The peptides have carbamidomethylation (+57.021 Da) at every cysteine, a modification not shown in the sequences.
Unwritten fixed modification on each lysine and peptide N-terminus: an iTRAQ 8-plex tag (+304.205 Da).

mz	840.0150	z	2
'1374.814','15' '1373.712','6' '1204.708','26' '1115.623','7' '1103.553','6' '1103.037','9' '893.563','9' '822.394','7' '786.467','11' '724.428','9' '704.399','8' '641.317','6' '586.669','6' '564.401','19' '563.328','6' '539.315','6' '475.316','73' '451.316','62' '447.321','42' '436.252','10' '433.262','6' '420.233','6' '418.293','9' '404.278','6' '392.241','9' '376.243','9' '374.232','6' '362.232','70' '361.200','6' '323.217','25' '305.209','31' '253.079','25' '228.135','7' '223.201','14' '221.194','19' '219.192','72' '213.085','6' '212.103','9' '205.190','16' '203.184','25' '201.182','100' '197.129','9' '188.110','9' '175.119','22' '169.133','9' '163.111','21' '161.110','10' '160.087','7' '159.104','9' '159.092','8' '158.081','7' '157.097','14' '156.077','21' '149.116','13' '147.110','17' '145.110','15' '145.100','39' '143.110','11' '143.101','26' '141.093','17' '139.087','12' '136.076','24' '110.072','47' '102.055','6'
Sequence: GIPVDSLEIK (strong)
Mods: only the fixed ones | Calculated monoisotopic mass: 1678.0126 Da | Mass error: +1.7 ppm | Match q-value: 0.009 | Organism: Penaeus vannamei | Measured neutral mass: 1678.015 Da | Residues whose order the peaks leave open: P3-D5, S6-E8
Explained peaks:
ion	m/z
b2	475.316
b1	362.232
y1	451.316
a2	447.321
y8	1204.708
y2	564.401
b5	786.467
y5	893.563
b8	1115.623
imm E	102.055
int(PVDSLE)	641.317

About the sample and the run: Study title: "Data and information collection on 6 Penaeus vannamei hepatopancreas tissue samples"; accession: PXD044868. Sample from Penaeus vannamei. The sample: material: hepatopancreas; treatment: white spot syndrome virus infection; time: 12 h post infection. Enzyme used for proteolysis: trypsin. Tandem mass spectra were obtained on Q Exactive HF.